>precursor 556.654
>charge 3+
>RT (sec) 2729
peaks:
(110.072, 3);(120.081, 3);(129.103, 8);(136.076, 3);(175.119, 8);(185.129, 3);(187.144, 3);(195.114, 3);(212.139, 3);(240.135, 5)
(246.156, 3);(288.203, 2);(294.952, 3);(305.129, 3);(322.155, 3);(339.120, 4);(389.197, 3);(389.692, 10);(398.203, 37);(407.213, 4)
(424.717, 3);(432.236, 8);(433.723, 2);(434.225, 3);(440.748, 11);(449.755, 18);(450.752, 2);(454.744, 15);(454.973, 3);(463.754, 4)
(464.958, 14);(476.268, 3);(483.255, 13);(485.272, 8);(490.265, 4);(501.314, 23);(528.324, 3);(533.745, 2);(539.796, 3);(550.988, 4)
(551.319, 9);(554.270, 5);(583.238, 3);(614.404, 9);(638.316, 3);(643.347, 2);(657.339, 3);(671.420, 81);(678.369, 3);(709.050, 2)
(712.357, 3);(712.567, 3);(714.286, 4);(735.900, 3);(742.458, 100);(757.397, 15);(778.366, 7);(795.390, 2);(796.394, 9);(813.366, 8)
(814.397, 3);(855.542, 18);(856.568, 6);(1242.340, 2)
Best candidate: [+42.0106]-QATKDAGVIAGLNVLR [90%]
PTMs: acetylation on the N-terminus
Chemical formula: C72H126N22O23
Intensity explained: 55%
Bonds covered: 7 of 15
Stretches of unproven order: Q1-V8, N13-V14
Identified fragments:
y7 742.458
y6 671.420
b8-H2O²⁺ 398.203
y4 501.314
y8 855.542
b9-H2O²⁺ 454.744
y5 614.404
y1 175.119
b10-H2O²⁺ 490.265
b8²⁺ 407.213
b9²⁺ 463.754
internal IA 185.129
y2 288.203

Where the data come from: Sample source (organism): Homo sapiens. The enzyme used for digestion was trypsin. These are HCD spectra.